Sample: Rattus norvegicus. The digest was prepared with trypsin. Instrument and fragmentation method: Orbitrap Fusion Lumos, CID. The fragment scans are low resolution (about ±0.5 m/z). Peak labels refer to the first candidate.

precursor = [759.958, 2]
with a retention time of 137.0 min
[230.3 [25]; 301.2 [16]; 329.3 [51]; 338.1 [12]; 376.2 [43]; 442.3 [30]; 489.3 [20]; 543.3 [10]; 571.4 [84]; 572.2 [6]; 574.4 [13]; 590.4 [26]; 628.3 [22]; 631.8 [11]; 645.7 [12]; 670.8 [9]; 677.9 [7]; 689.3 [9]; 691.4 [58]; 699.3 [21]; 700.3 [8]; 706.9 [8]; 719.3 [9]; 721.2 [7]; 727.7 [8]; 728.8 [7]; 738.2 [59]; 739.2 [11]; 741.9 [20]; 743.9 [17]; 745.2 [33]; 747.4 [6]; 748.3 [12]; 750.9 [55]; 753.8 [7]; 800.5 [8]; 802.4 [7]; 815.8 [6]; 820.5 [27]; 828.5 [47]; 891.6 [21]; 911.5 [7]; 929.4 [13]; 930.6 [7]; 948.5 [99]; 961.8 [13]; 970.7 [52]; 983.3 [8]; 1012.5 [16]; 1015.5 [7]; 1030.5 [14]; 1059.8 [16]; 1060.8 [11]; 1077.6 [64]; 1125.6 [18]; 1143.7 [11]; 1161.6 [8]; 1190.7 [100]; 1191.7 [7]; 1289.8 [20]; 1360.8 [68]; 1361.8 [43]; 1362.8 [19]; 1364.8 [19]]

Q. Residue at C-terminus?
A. That is lysine (K).

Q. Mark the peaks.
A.
- a(1), 301.2
- b(1), 329.3
- y(1), 376.2
- b(2), 442.3
- y(2), 489.3
- a(3), 543.3
- b(3), 571.4
- b(3) iso1, 572.2
- y(3), 590.4
- b(4), 628.3
- y(4), 691.4
- b(5), 699.3
- b(5) iso1, 700.3
- prec-18^2, 750.9
- a(6), 800.5
- y(5)-18, 802.4
- y(5), 820.5
- b(6), 828.5
- y(6), 891.6
- b(7)-18, 911.5
- b(7), 929.4
- y(7), 948.5
- b(8)-18, 1012.5
- b(8), 1030.5
- y(8), 1077.6
- b(9)-18, 1125.6
- b(9), 1143.7
- y(9), 1190.7
- y(9) iso1, 1191.7

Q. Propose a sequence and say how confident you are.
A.
  (tmt)-VLEGAETTLK(tmt) [firm]

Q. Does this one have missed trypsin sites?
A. No site was missed.

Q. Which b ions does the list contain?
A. b1, b2, b3, b4, b5, b6, b7, b8 and b9.